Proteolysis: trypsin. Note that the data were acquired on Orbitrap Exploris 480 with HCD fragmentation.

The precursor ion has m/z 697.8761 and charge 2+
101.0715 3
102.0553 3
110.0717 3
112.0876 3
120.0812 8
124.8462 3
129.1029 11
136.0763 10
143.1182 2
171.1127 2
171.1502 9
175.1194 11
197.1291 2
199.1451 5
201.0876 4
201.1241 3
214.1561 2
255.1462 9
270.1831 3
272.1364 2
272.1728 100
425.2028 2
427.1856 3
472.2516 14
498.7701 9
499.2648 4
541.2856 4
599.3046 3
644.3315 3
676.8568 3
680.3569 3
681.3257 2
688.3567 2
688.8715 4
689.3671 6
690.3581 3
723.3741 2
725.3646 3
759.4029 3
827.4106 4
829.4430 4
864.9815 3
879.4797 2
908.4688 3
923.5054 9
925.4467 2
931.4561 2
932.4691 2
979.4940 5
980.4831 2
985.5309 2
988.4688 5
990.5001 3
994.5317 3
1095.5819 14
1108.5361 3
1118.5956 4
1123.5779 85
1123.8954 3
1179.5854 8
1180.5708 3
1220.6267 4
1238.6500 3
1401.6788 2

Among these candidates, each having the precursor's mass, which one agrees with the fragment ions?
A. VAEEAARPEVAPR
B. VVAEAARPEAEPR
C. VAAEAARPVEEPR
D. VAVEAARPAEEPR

Final answer: B, VVAEAARPEAEPR.

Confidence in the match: 0.99
Fragment assignments: {"immonium E": 102.0553, "immonium R-NH3": 112.0876, "int. VA-CO": 143.1182, "int. VA": 171.1127, "a2": 171.1502, "y1": 175.1194, "b2": 199.1451, "int. AE": 201.0876, "y2-NH3": 255.1462, "b3": 270.1831, "y2": 272.1728, "int. PEAE": 427.1856, "y4": 472.2516, "y9^2": 498.7701, "y6-NH3": 681.3257, "precursor-H2O^2": 688.8715, "precursor-NH3^2": 689.3671, "y8-NH3": 908.4688, "b9": 923.5054, "y9-NH3": 979.4940, "b10": 994.5317, "a11": 1095.5819, "y10-NH3": 1108.5361, "b11": 1123.5779, "y11-NH3": 1179.5854, "b12": 1220.6267}